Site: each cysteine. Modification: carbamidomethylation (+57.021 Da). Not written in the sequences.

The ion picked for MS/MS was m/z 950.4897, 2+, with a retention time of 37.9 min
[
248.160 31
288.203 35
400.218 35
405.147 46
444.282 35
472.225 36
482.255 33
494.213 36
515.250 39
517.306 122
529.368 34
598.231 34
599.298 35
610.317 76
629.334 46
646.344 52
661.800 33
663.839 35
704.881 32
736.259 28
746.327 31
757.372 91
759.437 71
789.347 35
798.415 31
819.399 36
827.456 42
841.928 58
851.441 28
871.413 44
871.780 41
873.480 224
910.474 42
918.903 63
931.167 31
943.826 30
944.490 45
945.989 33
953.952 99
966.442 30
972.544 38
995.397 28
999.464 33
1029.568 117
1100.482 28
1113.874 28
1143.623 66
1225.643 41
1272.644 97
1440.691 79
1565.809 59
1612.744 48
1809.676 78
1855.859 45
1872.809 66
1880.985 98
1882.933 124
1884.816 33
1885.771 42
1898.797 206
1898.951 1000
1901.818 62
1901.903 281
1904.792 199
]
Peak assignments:
288.203: y2
517.306: y4
646.344: y5
759.437: y6
873.480: y7
972.544: y8
1029.568: y9
1143.623: y10
1272.644: y11
400.218: b4
515.250: b5
757.372: b7
871.413: b8
629.334: y5-17
841.928: y15-17^2
610.317: b6-18
Rank 1: SLQADLENGVNLEQTIR (confidence 0.99)
Elemental formula: C79H134N24O30 | Error: -2.6 ppm | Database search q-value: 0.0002 | Protein match: Formate acetyltransferase 1 (pflB, P09373) | Protein positions: 203-219 | Taxon: Escherichia coli | Observed mass: 1898.965 Da | Cleavage: one end was not made by the enzyme | Order taken from the database: S1-A4, Q14-T15, I16-R17

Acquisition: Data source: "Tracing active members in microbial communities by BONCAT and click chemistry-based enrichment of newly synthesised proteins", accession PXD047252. The study's record names Saccharomyces cerevisiae and Escherichia coli str. K-12 substr. W3110. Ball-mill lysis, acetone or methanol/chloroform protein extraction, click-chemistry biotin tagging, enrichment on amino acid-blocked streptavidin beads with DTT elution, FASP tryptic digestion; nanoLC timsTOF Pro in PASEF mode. The sample: extract: newly synthesised protein eluate (amino acid-blocked streptavidin beads). Protein digestion was performed with trypsin. MS/MS acquired on Bruker Daltonics timsTOF series.